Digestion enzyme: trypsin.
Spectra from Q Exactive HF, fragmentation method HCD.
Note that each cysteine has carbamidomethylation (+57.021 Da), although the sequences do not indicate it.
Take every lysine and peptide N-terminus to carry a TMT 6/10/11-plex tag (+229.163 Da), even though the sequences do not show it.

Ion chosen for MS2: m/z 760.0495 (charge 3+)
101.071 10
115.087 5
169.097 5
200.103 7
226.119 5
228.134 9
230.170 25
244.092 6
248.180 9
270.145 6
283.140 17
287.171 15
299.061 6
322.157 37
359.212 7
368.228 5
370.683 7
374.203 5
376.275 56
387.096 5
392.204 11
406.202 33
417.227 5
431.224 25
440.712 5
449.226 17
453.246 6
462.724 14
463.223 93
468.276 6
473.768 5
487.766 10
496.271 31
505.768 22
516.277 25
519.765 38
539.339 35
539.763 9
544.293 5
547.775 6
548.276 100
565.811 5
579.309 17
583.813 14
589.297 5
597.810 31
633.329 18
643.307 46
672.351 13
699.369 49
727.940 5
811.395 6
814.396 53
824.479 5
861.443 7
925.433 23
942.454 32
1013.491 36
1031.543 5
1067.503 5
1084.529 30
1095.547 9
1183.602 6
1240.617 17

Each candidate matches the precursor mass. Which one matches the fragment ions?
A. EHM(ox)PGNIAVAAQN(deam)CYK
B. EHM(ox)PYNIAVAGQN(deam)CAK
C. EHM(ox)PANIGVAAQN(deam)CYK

The answer is C.

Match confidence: secure
Fragment ions:
376.275 y1
539.339 y2
699.369 y3
814.396 y4
942.454 y5
1013.491 y6
1084.529 y7
1183.602 y8
1240.617 y9
359.212 b1
496.271 b2
643.307 b3
322.157 b3^2+
370.683 b4^2+
811.395 b5
406.202 b5^2+
925.433 b6
463.223 b6^2+
519.765 b7^2+
1095.547 b8
548.276 b8^2+
597.810 b9^2+
633.329 b10^2+
1067.503 y7-17
579.309 b3-64
861.443 b6-64
1031.543 b8-64
539.763 b8-17^2+
589.297 b9-17^2+
468.276 a2
169.097 internal PA
200.103 internal AQ
228.134 internal NI
244.092 internal QN(deam)
283.140 internal PAN
453.246 internal PANIG
101.071 imm(Q)
230.170 tag ion